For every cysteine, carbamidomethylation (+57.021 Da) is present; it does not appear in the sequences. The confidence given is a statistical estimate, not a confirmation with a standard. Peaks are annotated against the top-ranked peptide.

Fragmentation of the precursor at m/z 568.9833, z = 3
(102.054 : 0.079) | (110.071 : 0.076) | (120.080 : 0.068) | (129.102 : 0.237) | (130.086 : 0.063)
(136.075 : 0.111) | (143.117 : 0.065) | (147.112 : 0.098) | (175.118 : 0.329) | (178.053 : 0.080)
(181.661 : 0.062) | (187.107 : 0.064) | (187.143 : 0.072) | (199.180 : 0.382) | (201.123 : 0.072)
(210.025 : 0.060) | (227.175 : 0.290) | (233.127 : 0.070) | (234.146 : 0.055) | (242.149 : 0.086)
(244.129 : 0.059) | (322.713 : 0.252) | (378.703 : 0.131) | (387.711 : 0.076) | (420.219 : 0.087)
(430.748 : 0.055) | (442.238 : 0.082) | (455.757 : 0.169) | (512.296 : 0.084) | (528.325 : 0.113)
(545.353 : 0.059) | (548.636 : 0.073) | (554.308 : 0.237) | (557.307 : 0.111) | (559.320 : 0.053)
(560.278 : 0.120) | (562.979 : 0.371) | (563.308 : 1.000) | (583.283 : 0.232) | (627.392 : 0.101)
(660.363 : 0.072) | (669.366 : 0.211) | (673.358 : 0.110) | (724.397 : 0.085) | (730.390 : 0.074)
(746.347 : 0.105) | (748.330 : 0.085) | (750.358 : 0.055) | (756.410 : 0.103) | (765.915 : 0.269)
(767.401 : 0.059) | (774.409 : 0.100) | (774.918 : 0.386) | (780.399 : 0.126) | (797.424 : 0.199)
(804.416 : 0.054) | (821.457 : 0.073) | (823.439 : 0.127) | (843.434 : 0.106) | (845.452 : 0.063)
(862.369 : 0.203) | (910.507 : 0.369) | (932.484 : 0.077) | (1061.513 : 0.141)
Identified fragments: 175.118 y1, 545.353 y4, 322.713 y5 2+, 430.748 y7 2+, 660.363 y12 2+, 724.397 y13 2+, 774.918 y14 2+, 560.278 b5, 673.358 b6, 774.409 b7, 387.711 b7 2+, 845.452 b8, 932.484 b9, 1061.513 b10, 765.915 b14 2+, 528.325 y4-NH3, 627.392 y5-NH3, 756.410 b7-H2O, 378.703 b7-H2O 2+, 562.979 precursor-H2O 3+, 563.308 precursor-NH3 3+, 201.123 internal SL, 102.054 Imm-E
Rank 1: RTQSSLTASEVLTRR, 0.99
PTMs: none | Calculated mass: 1703.9278 Da | Error: +0.1 ppm | Share of listed intensity explained: 46% | Bond coverage: 11 of 14 | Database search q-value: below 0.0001 | Measured neutral mass: 1703.928 Da | Order not fixed by the main ion series: L12-R14

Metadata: Species of origin: Mus musculus. Conditions of this sample: material: keratinocytes; genotype: Cre-inducible TurboID-MAP3K1 transgenic. Proteolytic enzyme: trypsin. Recorded with HCD fragmentation (instrument: Orbitrap Eclipse).